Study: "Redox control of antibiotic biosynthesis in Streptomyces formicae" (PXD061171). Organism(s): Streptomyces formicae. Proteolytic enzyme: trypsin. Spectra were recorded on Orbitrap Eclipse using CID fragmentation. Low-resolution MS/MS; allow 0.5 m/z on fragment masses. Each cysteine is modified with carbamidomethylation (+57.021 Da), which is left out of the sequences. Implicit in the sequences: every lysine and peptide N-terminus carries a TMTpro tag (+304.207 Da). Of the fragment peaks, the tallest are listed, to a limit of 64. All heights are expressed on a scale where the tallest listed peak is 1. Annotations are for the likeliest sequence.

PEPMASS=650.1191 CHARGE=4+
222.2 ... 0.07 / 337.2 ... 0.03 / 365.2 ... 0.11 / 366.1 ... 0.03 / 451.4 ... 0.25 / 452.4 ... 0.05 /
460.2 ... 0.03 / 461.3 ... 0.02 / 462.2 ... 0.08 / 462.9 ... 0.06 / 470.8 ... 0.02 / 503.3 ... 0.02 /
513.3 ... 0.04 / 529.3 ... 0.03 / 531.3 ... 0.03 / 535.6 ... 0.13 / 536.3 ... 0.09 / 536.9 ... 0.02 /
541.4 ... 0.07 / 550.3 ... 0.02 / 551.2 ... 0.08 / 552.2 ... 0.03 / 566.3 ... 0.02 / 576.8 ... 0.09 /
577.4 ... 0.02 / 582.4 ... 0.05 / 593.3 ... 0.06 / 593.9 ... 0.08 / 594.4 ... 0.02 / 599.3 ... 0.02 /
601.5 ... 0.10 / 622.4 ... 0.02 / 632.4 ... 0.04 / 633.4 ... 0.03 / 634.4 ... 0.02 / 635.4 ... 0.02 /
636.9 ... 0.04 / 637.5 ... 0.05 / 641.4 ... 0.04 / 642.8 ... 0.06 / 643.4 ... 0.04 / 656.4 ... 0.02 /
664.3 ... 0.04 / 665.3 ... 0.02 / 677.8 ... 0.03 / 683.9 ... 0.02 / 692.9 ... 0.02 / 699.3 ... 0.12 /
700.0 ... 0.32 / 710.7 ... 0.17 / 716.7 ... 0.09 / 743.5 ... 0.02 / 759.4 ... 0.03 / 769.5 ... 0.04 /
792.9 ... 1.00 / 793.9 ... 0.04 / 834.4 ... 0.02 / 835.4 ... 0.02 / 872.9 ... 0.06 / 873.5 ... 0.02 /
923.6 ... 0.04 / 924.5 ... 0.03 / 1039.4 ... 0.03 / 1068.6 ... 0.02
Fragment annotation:
* 451.4 = y1
* 550.3 = y2
* 637.5 = y3
* 699.3 = y10++
* 601.5 = b10++
* 636.9 = b11++
* 452.4 = y1 iso1
Plausible peptides:
1. VAISALATGLAQGCVDESVK: 0.90
PTMs: only the fixed ones | Elemental formula: C100[13C]14H195N25[15N]4O36S | Theoretical neutral mass: 2596.4391 Da | Mass error: +3.1 ppm | Intensity explained: 14% | Bonds covered: 5 of 19 | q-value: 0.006 | From protein: Isovaleryl-CoA dehydrogenase (KY5_2919, A0A291Q8X0) | Position in protein: 247-266 | Observed mass: 2596.447 Da